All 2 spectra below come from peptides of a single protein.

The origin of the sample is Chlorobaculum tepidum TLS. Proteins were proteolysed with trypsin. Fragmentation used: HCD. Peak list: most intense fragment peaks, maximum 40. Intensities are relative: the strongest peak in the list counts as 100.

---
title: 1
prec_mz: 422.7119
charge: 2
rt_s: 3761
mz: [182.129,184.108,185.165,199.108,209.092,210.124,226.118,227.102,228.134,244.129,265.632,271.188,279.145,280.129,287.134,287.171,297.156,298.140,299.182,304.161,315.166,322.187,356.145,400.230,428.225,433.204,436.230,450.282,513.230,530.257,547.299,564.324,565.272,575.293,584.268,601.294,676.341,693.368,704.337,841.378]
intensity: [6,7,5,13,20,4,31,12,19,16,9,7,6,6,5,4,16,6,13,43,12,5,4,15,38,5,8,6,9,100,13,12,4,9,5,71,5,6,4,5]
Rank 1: DKAPEER (0.95)
Fragment matches: 226.118 is b2-H2O | 227.102 is b2-NH3 | 244.129 is b2 | 265.632 is y4^2 | 287.134 is y2-NH3 | 287.171 is a3 | 297.156 is b3-H2O | 298.140 is b3-NH3 | 304.161 is y2 | 315.166 is b3 | 356.145 is int(PEE) | 433.204 is y3 | 513.230 is y4-NH3 | 530.257 is y4 | 584.268 is y5-NH3 | 601.294 is y5

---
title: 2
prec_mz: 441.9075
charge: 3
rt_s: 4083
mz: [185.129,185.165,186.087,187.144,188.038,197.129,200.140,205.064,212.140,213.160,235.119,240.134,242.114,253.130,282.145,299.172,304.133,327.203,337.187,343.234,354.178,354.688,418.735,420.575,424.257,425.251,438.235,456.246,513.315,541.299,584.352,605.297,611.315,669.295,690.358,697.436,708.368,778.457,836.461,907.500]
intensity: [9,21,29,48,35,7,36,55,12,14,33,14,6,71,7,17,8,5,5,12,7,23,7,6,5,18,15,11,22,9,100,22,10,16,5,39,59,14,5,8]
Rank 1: GM(ox)VIAKPGSITPH (0.99)
Fragment matches: 205.064 is b2 | 235.119 is y2-H2O | 240.134 is b3-CH4SO | 242.114 is int(PGS) | 253.130 is y2 | 304.133 is b3 | 354.178 is y3 | 354.688 is y7^2 | 418.735 is y8^2 | 420.575 is parent-CH4SO^3 | 424.257 is b5-CH4SO | 456.246 is int(PGSIT) | 611.315 is y6 | 690.358 is y7-H2O | 708.368 is y7 | 836.461 is y8 | 907.500 is y9

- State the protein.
  Elongation factor Tu (tuf, Q8KAH0).

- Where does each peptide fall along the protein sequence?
  DKAPEER (51-57), GMVIAKPGSITPH (289-301).

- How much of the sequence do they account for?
  The peptides cover 20 of the 393 residues, i.e. 5%.